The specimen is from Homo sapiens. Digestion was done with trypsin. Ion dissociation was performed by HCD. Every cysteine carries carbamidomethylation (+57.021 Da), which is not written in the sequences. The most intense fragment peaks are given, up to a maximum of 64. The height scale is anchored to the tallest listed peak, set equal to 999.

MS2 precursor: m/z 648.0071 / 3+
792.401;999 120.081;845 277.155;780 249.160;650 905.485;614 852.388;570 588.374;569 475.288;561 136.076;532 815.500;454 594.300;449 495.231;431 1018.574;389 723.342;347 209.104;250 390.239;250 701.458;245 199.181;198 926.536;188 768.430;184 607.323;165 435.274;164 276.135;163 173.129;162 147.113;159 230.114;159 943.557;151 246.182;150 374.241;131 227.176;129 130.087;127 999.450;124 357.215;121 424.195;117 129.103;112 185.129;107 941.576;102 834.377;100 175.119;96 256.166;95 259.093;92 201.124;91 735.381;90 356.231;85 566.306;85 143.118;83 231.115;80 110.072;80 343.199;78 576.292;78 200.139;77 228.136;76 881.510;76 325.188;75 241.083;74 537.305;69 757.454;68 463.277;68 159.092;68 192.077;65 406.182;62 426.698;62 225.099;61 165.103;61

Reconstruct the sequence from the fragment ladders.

The neutral mass is 1940.999 Da for the 3+ precursor at m/z 648.0071.

The y ions, taken from the C-terminus, build up from water plus a proton (19.018):
y1 147.113: +128.095 = K
y2 246.182: +99.069 = V
y3 374.241: +128.059 = Q
y4 475.288: +101.047 = T
y5 588.374: +113.086 = L/I
y6 701.458: +113.084 = L/I
y7 815.500: +114.042 = N
y8 943.557: +128.057 = Q
Difference between MH+ and the last y ion: 998.45 = an unresolved gap

b ions in order from the N-terminus, measured from a proton (1.007):
b2 209.104: +208.097 = perhaps A + H (order unknown)
b4 424.195: +215.091 = perhaps N + T, or Q + S (order unknown)
b5 495.231: +71.036 = A
b6 594.300: +99.069 = V
b7 723.342: +129.042 = E
b8 852.388: +129.046 = E
b9 999.450: +147.062 = F

Together the steps give [208.097][215.091]AVEEFQNLLTQVK, with each open stretch written as its mass. L = Leu or Ile.

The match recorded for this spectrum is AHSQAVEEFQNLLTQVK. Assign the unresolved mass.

Gap 208.097 -> AH (208.096)
Gap 215.091 -> SQ (215.091)
Whole peptide: calculated 1940.996 Da, measured 1940.999.

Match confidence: secure
Ions assigned:
- 110.072: H immonium
- 120.081: F immonium
- 129.103: y1-H2O
- 130.087: y1-NH3
- 147.113: y1
- 199.181: internal LL-CO
- 200.139: internal NL-CO
- 209.104: b2
- 225.099: internal HS
- 227.176: internal LL
- 228.136: internal NL
- 230.114: internal TQ
- 241.083: internal EE-H2O
- 246.182: y2
- 259.093: internal EE
- 276.135: internal FQ
- 325.188: internal LTQ-H2O
- 343.199: internal LTQ
- 356.231: y3-H2O
- 357.215: y3-NH3
- 374.241: y3
- 406.182: b4-H2O
- 424.195: b4
- 426.698: b8++
- 463.277: y8-H2O++
- 475.288: y4
- 495.231: b5
- 537.305: y9-NH3++
- 566.306: a6
- 576.292: b6-H2O
- 588.374: y5
- 594.300: b6
- 701.458: y6
- 723.342: b7
- 815.500: y7
- 834.377: b8-H2O
- 852.388: b8
- 926.536: y8-NH3
- 943.557: y8
- 999.450: b9